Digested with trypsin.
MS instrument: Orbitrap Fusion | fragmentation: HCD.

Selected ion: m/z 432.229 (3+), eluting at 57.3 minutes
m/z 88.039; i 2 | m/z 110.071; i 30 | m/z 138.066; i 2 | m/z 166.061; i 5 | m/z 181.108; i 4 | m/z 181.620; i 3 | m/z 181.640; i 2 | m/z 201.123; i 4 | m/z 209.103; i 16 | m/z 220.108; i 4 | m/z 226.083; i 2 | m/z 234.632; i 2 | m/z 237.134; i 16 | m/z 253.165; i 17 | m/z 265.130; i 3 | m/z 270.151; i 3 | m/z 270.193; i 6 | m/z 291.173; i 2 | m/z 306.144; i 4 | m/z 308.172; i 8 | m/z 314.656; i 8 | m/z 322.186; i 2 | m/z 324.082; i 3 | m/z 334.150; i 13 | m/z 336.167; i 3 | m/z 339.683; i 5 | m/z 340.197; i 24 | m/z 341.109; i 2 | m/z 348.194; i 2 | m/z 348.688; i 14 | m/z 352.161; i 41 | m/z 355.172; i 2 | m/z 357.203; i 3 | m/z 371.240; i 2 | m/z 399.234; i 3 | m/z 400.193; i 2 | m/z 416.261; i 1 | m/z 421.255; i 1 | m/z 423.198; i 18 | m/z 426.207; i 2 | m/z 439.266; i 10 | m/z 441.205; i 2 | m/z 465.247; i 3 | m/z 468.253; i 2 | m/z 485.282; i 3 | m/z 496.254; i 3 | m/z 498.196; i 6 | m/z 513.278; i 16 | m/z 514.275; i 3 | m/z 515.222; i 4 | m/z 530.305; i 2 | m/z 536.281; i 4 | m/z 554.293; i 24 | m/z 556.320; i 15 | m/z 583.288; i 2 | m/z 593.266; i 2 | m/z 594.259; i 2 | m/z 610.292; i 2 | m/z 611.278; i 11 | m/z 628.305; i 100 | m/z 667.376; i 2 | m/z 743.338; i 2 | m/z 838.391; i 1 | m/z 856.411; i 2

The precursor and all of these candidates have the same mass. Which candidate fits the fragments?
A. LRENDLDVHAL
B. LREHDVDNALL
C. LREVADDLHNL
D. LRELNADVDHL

A = LRENDLDVHAL. b and y ion matches: 10 for A, 2 for B, 3 for C and 2 for D.

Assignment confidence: high
Identified fragments:
| m/z | ion |
|---|---|
| 88.039 | imm(D) |
| 110.071 | imm(H) |
| 181.108 | HA-CO internal |
| 209.103 | HA internal |
| 237.134 | VH internal |
| 253.165 | b2-NH3 |
| 270.193 | b2 |
| 306.144 | b5-NH3++ |
| 308.172 | VHA internal |
| 314.656 | b5++ |
| 322.186 | y3-H2O |
| 340.197 | y3 |
| 352.161 | DVH internal |
| 371.240 | a3 |
| 399.234 | b3 |
| 400.193 | REN internal |
| 421.255 | y4-H2O |
| 423.198 | DVHA internal |
| 439.266 | y4 |
| 465.247 | LDVH internal |
| 485.282 | a4 |
| 496.254 | b4-NH3 |
| 513.278 | b4 |
| 515.222 | REND internal |
| 536.281 | y5-H2O |
| 554.293 | y5 |
| 610.292 | b5-H2O |
| 611.278 | b5-NH3 |
| 628.305 | b5 |
| 667.376 | y6 |
| 856.411 | b7 |